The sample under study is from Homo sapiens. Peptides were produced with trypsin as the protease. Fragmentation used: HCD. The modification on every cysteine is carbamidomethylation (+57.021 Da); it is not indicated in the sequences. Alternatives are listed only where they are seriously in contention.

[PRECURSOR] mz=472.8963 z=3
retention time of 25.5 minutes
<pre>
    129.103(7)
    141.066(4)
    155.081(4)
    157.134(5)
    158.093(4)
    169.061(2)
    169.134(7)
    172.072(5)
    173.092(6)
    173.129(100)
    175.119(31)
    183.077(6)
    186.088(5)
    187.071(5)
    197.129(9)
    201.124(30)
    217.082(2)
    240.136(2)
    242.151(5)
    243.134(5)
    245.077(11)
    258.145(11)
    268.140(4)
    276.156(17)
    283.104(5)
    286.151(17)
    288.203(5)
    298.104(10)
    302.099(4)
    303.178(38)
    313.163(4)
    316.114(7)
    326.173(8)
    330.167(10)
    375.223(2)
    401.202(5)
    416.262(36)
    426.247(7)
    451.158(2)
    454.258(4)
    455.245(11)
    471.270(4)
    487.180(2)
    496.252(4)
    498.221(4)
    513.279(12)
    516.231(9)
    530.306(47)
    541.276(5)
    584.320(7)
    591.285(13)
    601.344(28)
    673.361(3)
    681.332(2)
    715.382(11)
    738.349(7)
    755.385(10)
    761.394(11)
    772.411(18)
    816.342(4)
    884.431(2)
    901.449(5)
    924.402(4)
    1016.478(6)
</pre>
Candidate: SLEADEGNANIQR
Estimated probability: 99%
Modified residues: none
Molecular formula: C56H93N19O24
Monoisotopic mass: 1415.6641 Da
Mass error: +2.1 ppm
Protein: Neuromedin-U receptor 2 (NMUR2, Q9GZQ4)
Residues: 248-260
Observed mass: 1415.667 Da
Order taken from the database: S1-L2
Fragment ions:
y1 +R: 175.12
y2 +Q: 303.18
y3 +I: 416.26
y4 +N: 530.31
y5 +A: 601.34
y6 +N: 715.38
y7 +G: 772.41
y8 +E: 901.45
y9 +D: 1016.48
b2 +SL: 201.12
b3 +E: 330.17
b4 +A: 401.20
b5 +D: 516.23
b8 +EGN: 816.34
y1-NH3: 158.09
y2-NH3: 286.15
y4-NH3: 513.28
y5-NH3: 584.32
y7-NH3: 755.39
y8-NH3: 884.43
b5-H2O: 498.22
a2: 173.13
internal GN: 172.07
internal NA: 186.09
internal AD: 187.07
internal DE-CO: 217.08
internal IQ: 242.15
internal LE: 243.13
internal DE: 245.08
internal EAD-H2O: 298.10
internal DEG: 302.10
internal EAD: 316.11